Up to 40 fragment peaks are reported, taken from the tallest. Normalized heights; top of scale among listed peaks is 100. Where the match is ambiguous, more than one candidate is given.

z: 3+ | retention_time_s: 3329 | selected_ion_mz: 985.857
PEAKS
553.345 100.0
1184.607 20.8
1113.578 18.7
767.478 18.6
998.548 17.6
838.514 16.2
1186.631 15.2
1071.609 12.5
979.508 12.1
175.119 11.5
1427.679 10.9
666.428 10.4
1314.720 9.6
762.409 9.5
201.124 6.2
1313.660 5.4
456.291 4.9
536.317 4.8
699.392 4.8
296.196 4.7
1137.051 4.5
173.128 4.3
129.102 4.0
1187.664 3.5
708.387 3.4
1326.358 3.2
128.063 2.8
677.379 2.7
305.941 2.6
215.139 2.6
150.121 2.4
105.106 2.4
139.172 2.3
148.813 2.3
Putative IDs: {"VTLEYRPVIDKTLNEADC(pam)ATVPPAIR": "likely, 70%"}
Precursor neutral mass: 2954.549 Da
Peak labels:
- y1, 175.119
- y4, 456.291
- y5, 553.345
- y9, 998.548
- y10, 1113.578
- y11, 1184.607
- y12, 1313.660
- y13, 1427.679
- b2, 201.124
- b6, 762.409
- b9, 1071.609
- b9^2, 536.317
- b10, 1186.631
- b11, 1314.720
- b12^2, 708.387
- b17^2, 979.508
- b3-H2O, 296.196
- b12-H2O^2, 699.392
- a2, 173.128
- TL internal, 215.139

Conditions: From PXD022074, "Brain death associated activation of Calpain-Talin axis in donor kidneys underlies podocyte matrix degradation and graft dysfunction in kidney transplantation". Species of origin: Homo sapiens. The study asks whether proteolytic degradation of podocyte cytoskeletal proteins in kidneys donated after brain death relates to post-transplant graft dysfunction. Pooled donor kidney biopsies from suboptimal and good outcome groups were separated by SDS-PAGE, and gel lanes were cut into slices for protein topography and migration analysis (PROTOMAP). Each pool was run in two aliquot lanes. The sample: run type: fraction series; material: kidney cortex biopsy, pooled; fraction: gel slice 11. Peptides were generated by digestion with trypsin. Instrument used: Q Exactive HF.